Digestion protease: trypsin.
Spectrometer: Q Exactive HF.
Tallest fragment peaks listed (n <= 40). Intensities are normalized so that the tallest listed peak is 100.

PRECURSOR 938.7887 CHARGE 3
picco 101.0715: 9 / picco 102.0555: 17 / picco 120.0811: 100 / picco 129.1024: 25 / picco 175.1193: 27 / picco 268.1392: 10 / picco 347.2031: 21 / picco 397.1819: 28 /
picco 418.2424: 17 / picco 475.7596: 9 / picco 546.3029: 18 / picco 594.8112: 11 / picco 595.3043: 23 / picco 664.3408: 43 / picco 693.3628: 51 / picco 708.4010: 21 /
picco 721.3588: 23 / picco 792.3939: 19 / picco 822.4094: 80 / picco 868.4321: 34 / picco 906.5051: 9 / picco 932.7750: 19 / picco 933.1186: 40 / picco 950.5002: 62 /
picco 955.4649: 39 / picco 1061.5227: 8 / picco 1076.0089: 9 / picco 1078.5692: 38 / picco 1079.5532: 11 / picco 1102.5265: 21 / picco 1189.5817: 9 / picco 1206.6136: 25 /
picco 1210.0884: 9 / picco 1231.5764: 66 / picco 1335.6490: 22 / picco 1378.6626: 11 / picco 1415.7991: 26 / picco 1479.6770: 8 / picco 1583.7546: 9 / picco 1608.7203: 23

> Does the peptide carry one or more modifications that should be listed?
Yes, this peptide has cyclisation to pyroglutamate on the N-terminus.

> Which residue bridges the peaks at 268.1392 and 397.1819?
They sit 129.0427 apart, and that matches glutamate (E) (residue mass 129.0426).

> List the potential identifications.
(pyro)-QREPGLGFSFEFTEQQKEFQATAR, 99%

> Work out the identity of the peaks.
Q immonium at 101.0715; E immonium at 102.0555; F immonium at 120.0811; y1 at 175.1193; b2 at 268.1392; y3 at 347.2031; b3 at 397.1819; y4 at 418.2424; y8 2+ at 475.7596; y5 at 546.3029; y10-H2O 2+ at 594.8112; y10-NH3 2+ at 595.3043; b6 at 664.3408; y6 at 693.3628; b7 at 721.3588; y13 2+ at 792.3939; y7 at 822.4094; b8 at 868.4321; precursor-H2O 3+ at 932.7750; precursor-NH3 3+ at 933.1186; y8 at 950.5002; b9 at 955.4649; y9-NH3 at 1061.5227; y18 2+ at 1076.0089; y9 at 1078.5692; b10 at 1102.5265; y10-NH3 at 1189.5817; y10 at 1206.6136; b11 at 1231.5764; y11 at 1335.6490; b12 at 1378.6626; b13 at 1479.6770; y13 at 1583.7546; b14 at 1608.7203

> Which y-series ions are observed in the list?
y1, y3, y4, y5, y6, y7, y8, y9, y10, y11, y13 and y18.

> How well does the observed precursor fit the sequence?
The calculated m/z is 938.7876, so the error is +1.2 ppm.